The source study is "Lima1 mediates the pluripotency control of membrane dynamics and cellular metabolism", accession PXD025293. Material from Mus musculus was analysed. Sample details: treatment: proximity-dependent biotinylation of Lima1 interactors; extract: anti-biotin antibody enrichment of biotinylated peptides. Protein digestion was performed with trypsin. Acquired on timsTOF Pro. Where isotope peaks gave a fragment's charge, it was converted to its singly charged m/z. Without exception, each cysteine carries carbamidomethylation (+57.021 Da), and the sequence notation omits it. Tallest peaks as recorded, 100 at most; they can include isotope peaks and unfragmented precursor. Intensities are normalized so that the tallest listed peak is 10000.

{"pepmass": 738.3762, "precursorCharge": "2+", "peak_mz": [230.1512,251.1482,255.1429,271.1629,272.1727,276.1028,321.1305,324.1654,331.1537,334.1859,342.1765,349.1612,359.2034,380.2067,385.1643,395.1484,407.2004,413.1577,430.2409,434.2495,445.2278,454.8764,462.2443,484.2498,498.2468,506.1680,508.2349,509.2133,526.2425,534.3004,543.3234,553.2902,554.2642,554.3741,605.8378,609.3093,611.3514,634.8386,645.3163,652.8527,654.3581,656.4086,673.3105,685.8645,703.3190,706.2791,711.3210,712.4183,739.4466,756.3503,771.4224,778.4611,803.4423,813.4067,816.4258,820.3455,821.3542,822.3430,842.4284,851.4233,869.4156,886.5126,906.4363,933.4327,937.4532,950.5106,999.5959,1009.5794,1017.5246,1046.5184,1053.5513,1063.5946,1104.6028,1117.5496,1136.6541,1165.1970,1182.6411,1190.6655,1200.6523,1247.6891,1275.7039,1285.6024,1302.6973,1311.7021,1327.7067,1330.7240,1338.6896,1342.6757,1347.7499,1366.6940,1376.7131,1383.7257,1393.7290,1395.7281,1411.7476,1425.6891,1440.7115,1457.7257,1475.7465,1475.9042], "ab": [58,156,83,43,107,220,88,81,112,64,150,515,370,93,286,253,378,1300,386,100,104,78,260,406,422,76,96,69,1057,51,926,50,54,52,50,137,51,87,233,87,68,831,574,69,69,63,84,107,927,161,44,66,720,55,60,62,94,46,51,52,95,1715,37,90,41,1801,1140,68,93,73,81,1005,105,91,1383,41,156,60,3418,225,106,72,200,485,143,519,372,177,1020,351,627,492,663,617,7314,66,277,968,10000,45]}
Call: M(+15.99)QHLFM(+15.99)ILASPR [0.99]
Mods: oxidation on M1 and oxidation on M6; Molecular formula: C65H106N18O17S2; Calculated mass: 1474.7425 Da; Explained intensity: 63%; Protein match: CDK5 regulatory subunit-associated protein 3 (Cdk5rap3, Q99LM2); Taxon: Mus musculus; Precursor neutral mass: 1474.738 Da
Fragment assignments: 272.1727 = y2, 359.2034 = y3, 430.2409 = y4, 543.3234 = y5, 656.4086 = y6, 803.4423 = y7, 950.5106 = y8, 1063.5946 = y9, 1200.6523 = y10, 276.1028 = b2, 413.1577 = b3, 526.2425 = b4, 673.3105 = b5, 820.3455 = b6, 933.4327 = b7, 1046.5184 = b8, 1117.5496 = b9, 255.1429 = y2-NH3, 342.1765 = y3-NH3, 739.4466 = y7-CH4SO, 886.5126 = y8-CH4SO, 999.5959 = y9-CH4SO, 1136.6541 = y10-CH4SO, 1182.6411 = y10-H2O, 349.1612 = b3-CH4SO, 395.1484 = b3-H2O, 462.2443 = b4-CH4SO, 508.2349 = b4-H2O, 509.2133 = b4-NH3, 609.3093 = b5-CH4SO, 756.3503 = b6-CH4SO, 1053.5513 = b9-CH4SO, 385.1643 = a3, 498.2468 = a4, 645.3163 = a5, 1475.7465 = precursor